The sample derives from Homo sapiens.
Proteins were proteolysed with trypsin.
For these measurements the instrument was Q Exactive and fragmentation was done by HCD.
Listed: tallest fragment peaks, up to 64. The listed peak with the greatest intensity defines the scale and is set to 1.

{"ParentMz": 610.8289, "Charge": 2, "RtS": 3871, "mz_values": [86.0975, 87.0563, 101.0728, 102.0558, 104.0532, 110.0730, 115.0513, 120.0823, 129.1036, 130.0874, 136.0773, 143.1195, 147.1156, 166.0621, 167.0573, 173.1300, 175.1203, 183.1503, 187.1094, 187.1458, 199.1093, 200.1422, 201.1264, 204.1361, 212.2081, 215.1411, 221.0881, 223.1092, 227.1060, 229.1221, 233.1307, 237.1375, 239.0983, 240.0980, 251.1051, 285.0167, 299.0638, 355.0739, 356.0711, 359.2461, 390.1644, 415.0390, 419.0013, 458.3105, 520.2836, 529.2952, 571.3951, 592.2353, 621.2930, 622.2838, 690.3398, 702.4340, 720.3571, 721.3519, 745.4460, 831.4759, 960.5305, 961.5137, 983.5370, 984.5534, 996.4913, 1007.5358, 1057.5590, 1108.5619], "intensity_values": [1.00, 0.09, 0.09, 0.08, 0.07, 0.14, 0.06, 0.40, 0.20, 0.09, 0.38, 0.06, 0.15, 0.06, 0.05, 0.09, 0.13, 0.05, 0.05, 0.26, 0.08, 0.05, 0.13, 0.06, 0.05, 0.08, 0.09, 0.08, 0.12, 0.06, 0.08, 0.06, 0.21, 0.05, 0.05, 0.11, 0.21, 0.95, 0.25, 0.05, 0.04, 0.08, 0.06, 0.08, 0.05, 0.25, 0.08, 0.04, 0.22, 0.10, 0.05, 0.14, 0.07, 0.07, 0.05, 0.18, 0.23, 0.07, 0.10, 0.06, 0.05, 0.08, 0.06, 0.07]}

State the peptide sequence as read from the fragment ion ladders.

A precursor at m/z 610.8289 with charge 2+ means a neutral mass of 1219.643 Da.

With water plus a proton (19.018) as the starting point, the y ladder from the C-terminus reads:
y1 175.1203: +156.1025 = R
y3 359.2461: +184.1258 = a gap that fits A + L/I (order open)
y4 458.3105: +99.0644 = V
y5 571.3951: +113.0846 = L/I
y6 702.4340: +131.0389 = M
y7 831.4759: +129.0419 = E
y8 960.5305: +129.0546 = E
Gap from the last y ion to MH+: 260.12 = a gap that fits L/I + M(+15.99), or P + Y (order open)

Combined: <gap 260.12>EEMLV<gap 184.1258>R. These steps give only the mass of each gap. Mass does not tell L from I, so L stands for either.

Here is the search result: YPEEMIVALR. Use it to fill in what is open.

260.12 Da is YP, whose residues add up to 260.116.
184.1258 Da is AL, whose residues add up to 184.121.
Its calculated mass is 1219.627 Da, and the precursor gives 1219.643.

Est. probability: 99%
Peaks accounted for: y1 = 175.1203, y3 = 359.2461, y4 = 458.3105, y5 = 571.3951, y6 = 702.4340, y7 = 831.4759, y8 = 960.5305, y9 = 1057.5590, y9++ = 529.2952, b3 = 390.1644, y9-H2O++ = 520.2836, a2 = 233.1307, Imm-L/I = 86.0975, Imm-E = 102.0558, Imm-M = 104.0532, Imm-Y = 136.0773